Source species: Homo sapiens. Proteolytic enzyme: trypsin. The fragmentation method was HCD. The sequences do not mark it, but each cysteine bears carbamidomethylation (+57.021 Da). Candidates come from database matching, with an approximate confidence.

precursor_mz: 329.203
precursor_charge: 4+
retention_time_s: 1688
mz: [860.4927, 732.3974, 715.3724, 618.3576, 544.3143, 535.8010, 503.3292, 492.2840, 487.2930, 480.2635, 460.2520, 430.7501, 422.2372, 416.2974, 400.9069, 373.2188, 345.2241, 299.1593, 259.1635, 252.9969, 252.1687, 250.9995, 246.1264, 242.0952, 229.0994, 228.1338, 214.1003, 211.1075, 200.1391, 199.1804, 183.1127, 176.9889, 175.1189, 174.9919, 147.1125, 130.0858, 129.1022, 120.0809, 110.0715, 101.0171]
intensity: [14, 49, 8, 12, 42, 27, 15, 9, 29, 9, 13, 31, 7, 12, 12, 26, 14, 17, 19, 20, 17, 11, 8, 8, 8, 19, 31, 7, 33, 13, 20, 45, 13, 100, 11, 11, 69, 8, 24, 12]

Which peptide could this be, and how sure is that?
LLNLKNDSLRK
Confidence in the match: 99%

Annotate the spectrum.
129.1022 y1-H2O; 732.3974 y6; 544.3143 y9^2; 200.1391 y3-NH3^2; 430.7501 y7^2; 487.2930 y8^2; 535.8010 y9-NH3^2; 228.1338 LN internal; 252.1687 y4^2; 503.3292 y4; 860.4927 y7; 199.1804 a2; 416.2974 y3; 618.3576 y5; 400.9069 y10^3; 130.0858 y1-NH3; 147.1125 y1; 715.3724 y6-NH3; 422.2372 y7-NH3^2